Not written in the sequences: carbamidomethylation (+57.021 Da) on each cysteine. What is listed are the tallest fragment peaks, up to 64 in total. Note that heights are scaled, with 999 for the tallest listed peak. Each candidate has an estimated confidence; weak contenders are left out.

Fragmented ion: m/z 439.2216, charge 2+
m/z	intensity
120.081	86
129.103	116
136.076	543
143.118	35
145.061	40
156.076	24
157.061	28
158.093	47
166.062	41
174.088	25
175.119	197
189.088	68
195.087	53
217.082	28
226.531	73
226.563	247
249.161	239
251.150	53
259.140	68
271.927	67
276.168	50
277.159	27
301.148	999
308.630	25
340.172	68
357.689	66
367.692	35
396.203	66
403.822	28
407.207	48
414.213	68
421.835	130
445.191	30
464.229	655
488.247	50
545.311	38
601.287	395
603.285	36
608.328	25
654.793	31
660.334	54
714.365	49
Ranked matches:
1. YLHGMTR, very strong
Monoisotopic mass: 876.4276 Da; Bonds covered: 6 of 6; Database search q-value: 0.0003; Measured neutral mass: 876.429 Da; Stretches of unproven order: none
Matched peaks:
  136.076 Y immonium
  158.093 y1-NH3
  175.119 y1
  195.087 int(HG)
  249.161 a2
  251.150 int(LH)
  276.168 y2
  301.148 y5++
  357.689 y6++
  396.203 b3-H2O
  407.207 y3
  414.213 b3
  464.229 y4
  601.287 y5
  714.365 y6

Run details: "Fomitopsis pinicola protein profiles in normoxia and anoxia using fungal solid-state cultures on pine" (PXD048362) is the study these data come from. Sample organism: Fomitopsis pinicola. Proteolysis was carried out with trypsin. The instrument used was Orbitrap Exploris 480.